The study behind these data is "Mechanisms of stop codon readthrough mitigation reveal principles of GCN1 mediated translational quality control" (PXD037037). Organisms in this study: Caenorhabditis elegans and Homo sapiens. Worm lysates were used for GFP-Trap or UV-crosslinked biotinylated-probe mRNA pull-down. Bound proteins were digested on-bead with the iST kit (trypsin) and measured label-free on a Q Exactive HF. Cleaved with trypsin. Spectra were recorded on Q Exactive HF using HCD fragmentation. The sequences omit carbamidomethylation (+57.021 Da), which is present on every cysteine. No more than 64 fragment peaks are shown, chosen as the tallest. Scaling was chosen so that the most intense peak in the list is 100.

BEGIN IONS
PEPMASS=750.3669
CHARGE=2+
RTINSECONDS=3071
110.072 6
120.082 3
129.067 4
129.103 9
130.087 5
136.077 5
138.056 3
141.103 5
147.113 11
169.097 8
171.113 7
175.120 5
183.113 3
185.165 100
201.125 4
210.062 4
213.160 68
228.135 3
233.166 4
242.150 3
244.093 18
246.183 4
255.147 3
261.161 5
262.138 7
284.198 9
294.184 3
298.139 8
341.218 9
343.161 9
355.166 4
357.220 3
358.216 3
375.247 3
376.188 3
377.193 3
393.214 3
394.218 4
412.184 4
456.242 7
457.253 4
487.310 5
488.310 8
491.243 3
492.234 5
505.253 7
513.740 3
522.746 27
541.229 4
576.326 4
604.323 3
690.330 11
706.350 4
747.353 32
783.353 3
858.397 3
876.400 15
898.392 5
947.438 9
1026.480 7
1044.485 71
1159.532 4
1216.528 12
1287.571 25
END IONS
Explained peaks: 147.113 -> y1 +K, 262.138 -> y2 +D, 492.234 -> y4 +TE, 690.330 -> y6 +PT, 747.353 -> y7 +G, 876.400 -> y8 +E, 947.438 -> y9 +A, 1044.485 -> y10 +P, 522.746 -> y10^2, 1216.528 -> y12 +GD, 1287.571 -> y13 +A, 213.160 -> b2 +LV, 284.198 -> b3 +A, 341.218 -> b4 +G, 456.242 -> b5 +D, 129.103 -> y1-18, 130.087 -> y1-17, 1026.480 -> y10-18, 513.740 -> y10-18^2, 185.165 -> a2, 129.067 -> int. AG, 141.103 -> int. PA-28, 169.097 -> int. PA, 171.113 -> int. VA, 228.135 -> int. VAG, 244.093 -> int. AGD, 298.139 -> int. PAE, 343.161 -> int. VAGD
Assignment: LVAGDPAEGPTTEDK
Reliability: 99%
Not ruled out: -
Modified residues: none | Elemental formula: C63H102N16O26 | Calculated mass: 1498.7151 Da | Precursor mass error: +2.8 ppm | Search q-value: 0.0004 | Protein's organism: Caenorhabditis elegans | Observed mass: 1498.719 Da | Cleavage: one end was not made by the enzyme | Stretches of unproven order: L1-V2, P10-T11, T12-E13